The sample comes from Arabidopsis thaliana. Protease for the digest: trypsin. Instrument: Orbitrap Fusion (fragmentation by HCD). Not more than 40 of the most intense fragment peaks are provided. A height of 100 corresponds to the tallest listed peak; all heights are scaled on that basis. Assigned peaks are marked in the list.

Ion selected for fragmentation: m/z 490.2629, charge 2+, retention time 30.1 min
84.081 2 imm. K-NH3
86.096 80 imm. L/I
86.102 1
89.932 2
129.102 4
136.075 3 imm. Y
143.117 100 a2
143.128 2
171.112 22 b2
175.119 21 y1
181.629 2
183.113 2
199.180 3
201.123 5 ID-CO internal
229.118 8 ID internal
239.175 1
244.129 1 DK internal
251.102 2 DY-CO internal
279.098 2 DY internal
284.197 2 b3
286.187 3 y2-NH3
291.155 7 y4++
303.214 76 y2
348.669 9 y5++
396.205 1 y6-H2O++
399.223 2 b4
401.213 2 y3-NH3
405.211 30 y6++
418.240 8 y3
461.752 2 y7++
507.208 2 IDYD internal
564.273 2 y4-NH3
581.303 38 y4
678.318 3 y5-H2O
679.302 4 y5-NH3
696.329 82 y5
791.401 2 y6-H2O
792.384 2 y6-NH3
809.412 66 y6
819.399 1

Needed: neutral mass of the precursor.
Applying (m/z − 1.00728) × 2 yields 978.511 Da.

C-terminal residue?
Arginine, R.

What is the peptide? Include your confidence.
GIIDYDKR
Confidence: 0.99

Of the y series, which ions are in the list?
y1, y2, y3, y4, y5, y6 and y7.

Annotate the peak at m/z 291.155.
Identity of m/z 291.155: y4++ - the last 4 residues (YDKR), charge 2+.